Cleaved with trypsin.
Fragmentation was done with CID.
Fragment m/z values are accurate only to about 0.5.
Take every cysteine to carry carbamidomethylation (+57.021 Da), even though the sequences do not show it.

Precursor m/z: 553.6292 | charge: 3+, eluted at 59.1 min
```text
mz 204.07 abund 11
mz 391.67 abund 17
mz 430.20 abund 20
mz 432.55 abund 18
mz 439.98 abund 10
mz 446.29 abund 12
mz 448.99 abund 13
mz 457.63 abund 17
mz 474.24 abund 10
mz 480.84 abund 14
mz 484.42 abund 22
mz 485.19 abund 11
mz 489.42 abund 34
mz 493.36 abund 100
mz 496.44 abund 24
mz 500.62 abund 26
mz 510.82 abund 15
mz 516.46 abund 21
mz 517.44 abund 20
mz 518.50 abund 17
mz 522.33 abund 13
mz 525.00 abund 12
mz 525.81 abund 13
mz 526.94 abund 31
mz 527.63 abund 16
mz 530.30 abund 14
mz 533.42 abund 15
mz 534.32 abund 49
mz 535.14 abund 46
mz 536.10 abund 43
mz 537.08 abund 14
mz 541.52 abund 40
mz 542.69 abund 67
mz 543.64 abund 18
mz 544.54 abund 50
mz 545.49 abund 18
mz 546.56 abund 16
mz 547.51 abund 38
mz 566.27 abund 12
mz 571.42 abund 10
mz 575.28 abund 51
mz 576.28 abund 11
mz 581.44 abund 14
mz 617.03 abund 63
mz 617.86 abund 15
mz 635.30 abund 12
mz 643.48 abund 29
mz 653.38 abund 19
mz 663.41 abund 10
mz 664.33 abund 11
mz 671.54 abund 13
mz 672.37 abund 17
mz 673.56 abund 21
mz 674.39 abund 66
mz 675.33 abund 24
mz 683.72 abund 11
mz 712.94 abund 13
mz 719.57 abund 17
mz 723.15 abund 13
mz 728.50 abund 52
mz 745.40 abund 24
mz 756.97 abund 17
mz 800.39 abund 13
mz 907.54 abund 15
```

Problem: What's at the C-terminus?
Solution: K = lysine.

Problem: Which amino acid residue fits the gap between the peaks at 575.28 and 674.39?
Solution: Subtraction gives 99.11, which matches the residue mass of valine (V) (99.07).

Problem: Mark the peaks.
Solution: 204.07: y2 | 446.29: y4 | 575.28: y5 | 674.39: y6 | 745.40: y7 | 430.20: y8^2 | 547.51: y10^2 | 566.27: b5 | 653.38: b6 | 800.39: b7 | 493.36: b9^2 | 542.69: b10^2 | 728.50: b13^2 | 756.97: b14^2 | 635.30: b6-H2O | 576.28: y5 isotope | 675.33: y6 isotope

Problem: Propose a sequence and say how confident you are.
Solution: HLTTLSFNAVEELGK
Estimated confidence: confident

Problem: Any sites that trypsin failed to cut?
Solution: Count: 0.

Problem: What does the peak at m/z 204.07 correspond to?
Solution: Peak m/z 204.07 -> y2: the last 2 residues (GK), charge 1+.

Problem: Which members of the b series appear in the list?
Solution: b5, b6, b7, b9, b10, b13 and b14.

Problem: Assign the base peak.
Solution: Assignment for m/z 493.36: b9^2, i.e. the first 9 residues (HLTTLSFNA), charge 2+.